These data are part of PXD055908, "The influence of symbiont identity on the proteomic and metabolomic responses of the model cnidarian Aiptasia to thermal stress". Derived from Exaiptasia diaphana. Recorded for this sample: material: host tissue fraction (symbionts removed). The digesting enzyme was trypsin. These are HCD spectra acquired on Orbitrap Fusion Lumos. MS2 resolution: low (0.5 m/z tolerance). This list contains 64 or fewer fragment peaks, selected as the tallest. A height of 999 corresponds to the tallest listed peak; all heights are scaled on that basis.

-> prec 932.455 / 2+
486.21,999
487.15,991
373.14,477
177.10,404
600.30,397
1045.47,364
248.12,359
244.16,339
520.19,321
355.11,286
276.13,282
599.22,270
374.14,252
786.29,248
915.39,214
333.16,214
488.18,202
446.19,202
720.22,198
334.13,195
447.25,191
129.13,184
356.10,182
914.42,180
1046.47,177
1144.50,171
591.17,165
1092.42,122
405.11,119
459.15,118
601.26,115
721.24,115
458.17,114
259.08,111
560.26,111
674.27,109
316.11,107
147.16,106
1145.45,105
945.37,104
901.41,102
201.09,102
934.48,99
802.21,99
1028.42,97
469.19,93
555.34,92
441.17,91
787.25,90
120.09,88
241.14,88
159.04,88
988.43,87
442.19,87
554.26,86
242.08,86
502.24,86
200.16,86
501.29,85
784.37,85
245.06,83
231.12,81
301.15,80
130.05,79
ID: (cam)-FAEDAEVGSATVESGIPK
Assignment confidence: 65%
Matched peaks:
ion	m/z
y1	147.16
y2	244.16
y5	501.29
y9	901.41
y10	988.43
y11	1045.47
y12	1144.50
b2	276.13
b3	405.11
b4	520.19
b5	591.17
b6	720.22
y1-H2O	129.13
b4-H2O	502.24
b9-H2O	945.37
a1	177.10
a2	248.12
immonium F	120.09
b6 isotope	721.24
y11 isotope	1046.47
y12 isotope	1145.45